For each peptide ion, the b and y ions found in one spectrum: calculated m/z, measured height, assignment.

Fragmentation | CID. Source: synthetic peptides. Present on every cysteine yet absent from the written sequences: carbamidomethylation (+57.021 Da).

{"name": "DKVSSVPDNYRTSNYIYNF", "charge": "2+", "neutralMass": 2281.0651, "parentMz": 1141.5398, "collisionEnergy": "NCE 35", "moz": [343.198, 430.230, 443.193, 517.262, 616.330, 828.410, 833.383, 863.905, 920.415, 942.453, 970.445, 1001.979, 1059.000, 1084.026, 1105.516, 1177.564, 1261.617, 1340.627, 1362.665, 1449.697, 1454.670, 1563.740, 1569.697, 1666.750, 1726.803, 1765.818, 1839.887, 1852.850, 1939.882], "abundance": [2.00, 2.00, 2.00, 3.00, 20.00, 9.00, 2.00, 5.00, 17.00, 1.00, 2.00, 18.99, 30.00, 29.00, 3.00, 6.00, 4.00, 4.00, 2.00, 1.00, 21.00, 3.00, 2.00, 100.00, 5.00, 5.00, 5.00, 5.00, 7.00], "assignment": ["b3", "b4", "y3", "b5", "b6", "b8", "y6", "b15++", "y7", "b9", "y16++", "b17++", "b18++", "y18++", "b10", "y9", "b11", "y10", "b12", "b13", "y11", "b14", "y12", "y13", "b15", "y14", "b16", "y15", "y16"]}

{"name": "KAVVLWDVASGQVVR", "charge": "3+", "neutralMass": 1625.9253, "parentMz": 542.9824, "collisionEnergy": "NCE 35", "moz": [175.119, 187.132, 251.161, 274.187, 279.672, 299.208, 323.188, 349.223, 358.706, 373.256, 398.276, 406.737, 408.240, 456.271, 465.754, 491.790, 501.314, 511.360, 558.336, 563.816, 615.336, 627.846, 645.368, 664.870, 677.380, 697.440, 714.404, 716.405, 726.914, 749.922, 812.466, 815.473, 911.535, 930.500, 982.572, 1069.604], "abundance": [11.00, 4.00, 2.00, 22.00, 3.00, 6.00, 20.00, 3.00, 30.00, 21.00, 17.00, 13.00, 14.00, 37.01, 7.00, 68.99, 25.00, 22.00, 81.01, 6.00, 7.00, 18.01, 100.00, 3.00, 33.01, 14.00, 4.00, 64.01, 56.98, 10.00, 60.01, 4.00, 37.01, 3.00, 14.00, 2.00], "assignment": ["y1", "y3++", "y4++", "y2", "y5++", "b3", "y6++", "b6++", "y7++", "y3", "b4", "b7++", "y8++", "b8++", "y9++", "b9++", "y4", "b5", "y5", "b11++", "y11++", "b12++", "y6", "y12++", "b13++", "b6", "y13++", "y7", "b14++", "y14++", "b7", "y8", "b8", "y9", "b9", "b10"]}

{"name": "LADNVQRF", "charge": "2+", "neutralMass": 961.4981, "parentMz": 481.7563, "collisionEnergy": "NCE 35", "moz": [166.086, 185.128, 300.155, 322.187, 399.217, 414.198, 425.214, 450.246, 513.267, 549.314, 641.325, 663.357, 778.384, 797.426, 849.421], "abundance": [36.01, 10.00, 4.00, 29.00, 96.00, 15.00, 10.00, 100.00, 22.00, 7.00, 95.02, 9.00, 49.00, 17.00, 4.00], "assignment": ["y1", "b2", "b3", "y2", "b7++", "b4", "y7++", "y3", "b5", "y4", "b6", "y5", "y6", "b7", "y7"]}

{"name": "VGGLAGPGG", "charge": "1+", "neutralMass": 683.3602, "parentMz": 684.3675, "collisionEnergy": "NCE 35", "moz": [230.114, 287.135, 327.203, 358.172, 398.240, 455.261, 471.256, 528.278, 552.314, 585.299, 609.336], "abundance": [30.00, 48.00, 2.00, 46.00, 41.99, 100.00, 10.00, 20.00, 11.00, 6.00, 34.01], "assignment": ["y3", "y4", "b4", "y5", "b5", "b6", "y6", "y7", "b7", "y8", "b8"]}

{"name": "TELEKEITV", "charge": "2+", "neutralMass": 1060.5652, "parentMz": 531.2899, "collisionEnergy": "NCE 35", "moz": [219.134, 231.098, 332.218, 344.182, 359.703, 416.245, 422.227, 461.261, 472.750, 473.224, 480.766, 589.356, 601.319, 718.398, 730.362, 831.482, 843.446, 944.494], "abundance": [28.00, 50.00, 2.00, 12.00, 2.00, 11.00, 2.00, 3.00, 60.01, 27.00, 11.00, 16.00, 5.00, 26.00, 6.00, 100.00, 56.98, 33.01], "assignment": ["y2", "b2", "y3", "b3", "y6++", "y7++", "b7++", "y4", "b8++", "b4", "y8++", "y5", "b5", "y6", "b6", "y7", "b7", "b8"]}

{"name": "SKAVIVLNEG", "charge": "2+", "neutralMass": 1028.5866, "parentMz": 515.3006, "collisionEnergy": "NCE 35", "moz": [205.082, 216.134, 287.171, 319.125, 386.240, 413.263, 432.209, 471.785, 477.785, 499.324, 531.277, 598.392, 644.361, 711.476, 743.430, 814.467, 825.519], "abundance": [5.00, 6.00, 1.00, 30.00, 40.99, 1.00, 77.98, 1.00, 43.99, 74.02, 52.00, 100.00, 43.99, 52.98, 3.00, 7.00, 13.00], "assignment": ["y2", "b2", "b3", "y3", "b4", "b8++", "y4", "y9++", "b9++", "b5", "y5", "b6", "y6", "b7", "y7", "y8", "b8"]}

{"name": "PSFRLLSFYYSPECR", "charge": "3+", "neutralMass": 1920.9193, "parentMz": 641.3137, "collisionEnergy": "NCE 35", "moz": [232.600, 281.126, 324.642, 335.150, 357.719, 401.235, 406.174, 464.192, 474.769, 487.705, 488.262, 556.300, 561.245, 601.346, 604.756, 648.277, 681.348, 714.430, 794.396, 801.462, 811.340, 869.424, 874.411, 912.941, 948.530, 974.404, 1111.594, 1274.657], "abundance": [9.52, 19.04, 14.28, 14.28, 9.52, 4.76, 9.52, 9.52, 14.28, 4.76, 9.52, 61.91, 100.00, 9.52, 4.76, 80.96, 52.39, 19.04, 14.28, 19.04, 76.17, 9.52, 4.76, 9.52, 28.56, 14.28, 28.56, 9.52], "assignment": ["y3++", "y4++", "y5++", "y2", "b6++", "b7++", "y6++", "y3", "b8++", "y7++", "b4", "b9++", "y4", "b5", "y9++", "y5", "b11++", "b6", "b13++", "b7", "y6", "y13++", "b14++", "y14++", "b8", "y7", "b9", "b10"]}

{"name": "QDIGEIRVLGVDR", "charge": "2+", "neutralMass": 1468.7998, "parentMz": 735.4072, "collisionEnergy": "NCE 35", "moz": [446.236, 464.290, 559.320, 613.864, 658.388, 671.378, 927.573, 1024.579, 1295.695], "abundance": [1.18, 8.23, 2.35, 100.00, 2.35, 3.53, 1.18, 1.18, 11.77], "assignment": ["y4", "y8++", "y5", "y11++", "y6", "y12++", "y8", "b9", "b12"]}

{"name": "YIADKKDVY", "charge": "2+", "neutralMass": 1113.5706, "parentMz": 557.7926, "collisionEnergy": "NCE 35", "moz": [182.081, 277.155, 281.150, 326.687, 348.192, 384.200, 417.721, 419.719, 463.219, 467.256, 476.261, 524.271, 591.314, 652.366, 719.409, 767.393, 834.436, 838.430, 933.504, 951.515], "abundance": [5.00, 30.00, 5.00, 4.00, 4.00, 1.00, 3.00, 32.01, 7.00, 27.00, 28.00, 6.00, 2.00, 18.99, 3.00, 13.00, 9.00, 100.00, 13.00, 3.00], "assignment": ["y1", "b2", "y2", "y5++", "b3", "y6++", "b7++", "y7++", "b4", "b8++", "y8++", "y4", "b5", "y5", "b6", "y6", "b7", "y7", "b8", "y8"]}

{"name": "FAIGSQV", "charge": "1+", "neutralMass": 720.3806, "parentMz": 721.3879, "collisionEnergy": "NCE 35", "moz": [246.145, 332.197, 333.177, 389.218, 390.198, 476.250, 503.282, 574.320, 604.309], "abundance": [5.00, 3.00, 8.00, 4.00, 17.00, 18.01, 100.00, 3.00, 71.00], "assignment": ["y2", "b3", "y3", "b4", "y4", "b5", "y5", "y6", "b6"]}

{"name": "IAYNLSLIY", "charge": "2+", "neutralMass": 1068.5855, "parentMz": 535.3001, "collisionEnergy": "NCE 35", "moz": [182.081, 295.165, 348.192, 408.249, 462.235, 495.281, 575.319, 608.365, 662.351, 722.408, 775.435, 888.519, 956.509], "abundance": [50.00, 29.00, 3.00, 11.00, 9.00, 43.99, 38.99, 4.00, 18.01, 2.00, 28.00, 100.00, 2.00], "assignment": ["y1", "y2", "b3", "y3", "b4", "y4", "b5", "y5", "b6", "y6", "b7", "b8", "y8"]}

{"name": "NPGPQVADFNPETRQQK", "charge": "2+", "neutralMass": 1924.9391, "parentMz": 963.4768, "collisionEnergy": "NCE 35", "moz": [593.304, 660.379, 664.341, 779.368, 780.892, 829.418, 857.929, 886.474, 890.424, 906.455, 926.437, 1000.517, 1040.480, 1147.585, 1262.612, 1266.575, 1333.650, 1432.718, 1651.782, 1657.829, 1714.851], "abundance": [2.00, 5.00, 1.00, 9.00, 3.00, 16.00, 100.00, 9.00, 6.00, 35.01, 2.00, 3.00, 1.00, 16.00, 5.00, 2.00, 6.00, 2.00, 1.00, 2.00, 1.00], "assignment": ["b6", "y5", "b7", "b8", "y13++", "y14++", "y15++", "y7", "b16++", "y16++", "b9", "y8", "b10", "y9", "y10", "b12", "y11", "y12", "b15", "y14", "y15"]}